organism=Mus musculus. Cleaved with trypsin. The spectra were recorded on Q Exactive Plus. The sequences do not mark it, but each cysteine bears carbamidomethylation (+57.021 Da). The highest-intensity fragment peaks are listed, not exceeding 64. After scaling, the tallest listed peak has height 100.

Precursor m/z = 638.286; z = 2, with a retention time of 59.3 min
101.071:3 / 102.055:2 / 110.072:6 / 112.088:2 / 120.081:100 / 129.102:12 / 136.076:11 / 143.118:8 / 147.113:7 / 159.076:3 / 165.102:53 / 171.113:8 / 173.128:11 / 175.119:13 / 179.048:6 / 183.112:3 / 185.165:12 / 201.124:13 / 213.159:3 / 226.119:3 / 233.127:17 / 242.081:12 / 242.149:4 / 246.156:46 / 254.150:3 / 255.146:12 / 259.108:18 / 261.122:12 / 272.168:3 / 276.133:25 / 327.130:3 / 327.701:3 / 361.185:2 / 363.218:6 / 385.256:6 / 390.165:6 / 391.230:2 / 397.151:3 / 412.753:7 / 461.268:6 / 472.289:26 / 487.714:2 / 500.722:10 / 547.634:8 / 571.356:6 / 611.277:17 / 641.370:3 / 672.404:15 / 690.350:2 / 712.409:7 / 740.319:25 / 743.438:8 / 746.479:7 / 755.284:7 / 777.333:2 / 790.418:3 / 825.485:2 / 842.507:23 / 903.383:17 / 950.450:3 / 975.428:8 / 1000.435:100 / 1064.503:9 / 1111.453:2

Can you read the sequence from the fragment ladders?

Converting the precursor at m/z 638.286 (2+) to neutral mass gives 1274.557 Da.

y series (read from the C-terminus; start 19.018, water plus a proton):
y1 175.119: +156.101 = R
y2 246.156: +71.037 = A
y3 361.185: +115.029 = D
y5 611.277: +250.092 = a gap, perhaps S + Y
y6 740.319: +129.042 = E
y7 903.383: +163.064 = Y
y8 1000.435: +97.052 = P
Last y -> MH+ (whole peptide): 275.13 = a gap, perhaps F + Q, or K + M(+15.99)

The steps fix [275.13 Da]PYE[250.092 Da]DAR, where a mass stands for residues that they leave open.

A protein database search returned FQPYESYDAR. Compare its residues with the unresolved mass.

FQ weighs 275.127, for the gap of 275.13.
SY weighs 250.095, for the gap of 250.092.
Its calculated mass is 1274.557 Da, and the precursor gives 1274.557.

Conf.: near certain, 99%
Assignments:
ion	m/z
imm. F	120.081
y8	1000.435
y2	246.156
b2	276.133
y6	740.319
b2-NH3	259.108
int PY-CO	233.127
y5	611.277
y7	903.383
y1	175.119
int PY	261.122
imm. Y	136.076
y8²⁺	500.722
int PYESYD	755.284
int PYE	390.165
int QP	226.119
imm. Q	101.071
imm. R-NH3	112.088
imm. E	102.055
y3	361.185